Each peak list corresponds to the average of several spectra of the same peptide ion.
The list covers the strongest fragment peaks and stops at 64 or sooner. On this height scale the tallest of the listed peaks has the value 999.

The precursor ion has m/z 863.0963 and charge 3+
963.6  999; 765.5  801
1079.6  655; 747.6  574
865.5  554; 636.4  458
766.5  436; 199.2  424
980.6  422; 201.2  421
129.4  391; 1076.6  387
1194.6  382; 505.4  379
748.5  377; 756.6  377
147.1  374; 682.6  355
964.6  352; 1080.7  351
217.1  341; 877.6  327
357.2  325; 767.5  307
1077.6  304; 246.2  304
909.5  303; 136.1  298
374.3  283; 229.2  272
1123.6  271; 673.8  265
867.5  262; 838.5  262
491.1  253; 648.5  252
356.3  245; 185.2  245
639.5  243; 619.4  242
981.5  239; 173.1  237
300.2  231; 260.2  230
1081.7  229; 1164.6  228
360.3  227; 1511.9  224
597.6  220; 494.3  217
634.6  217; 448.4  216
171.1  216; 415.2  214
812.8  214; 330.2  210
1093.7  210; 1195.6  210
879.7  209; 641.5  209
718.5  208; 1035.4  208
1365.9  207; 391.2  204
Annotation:
147.1: y(1)
246.2: y(2)
374.3: y(3)
505.4: y(4)
636.4: y(5)
765.5: y(6)
963.6: y(8)
1076.6: y(9)
682.6: y(19)+++
201.2: b(2)
838.5: b(8)
909.5: b(9)
980.6: b(10)
491.1: b(10)++
1079.6: b(11)
648.5: b(13)++
1511.9: b(15)
756.6: b(15)++
812.8: b(16)++
229.2: y(2)-NH3
356.3: y(3)-H2O
619.4: y(5)-NH3
639.5: b(13)-H2O++
747.6: b(15)-H2O++
766.5: y(6) M+1
964.6: y(8) M+1
981.5: b(10) M+1
1077.6: y(9) M+1
1080.7: b(11) M+1
Possible sequences: {"ISIDNSHAAAVDTSELVVEMMQVK": "99%"}
Modifications: none | Formula: C109H183N29O39S2 | Theoretical neutral mass: 2586.2669 Da | Share of listed intensity explained: 54% | Order taken from the database: I1-S2, I3-N5, S6-A8, D12-T13, S14-E15

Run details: Species of origin: Zea mays. Ion dissociation was performed by HCD. Fragment m/z values are accurate only to about 0.5.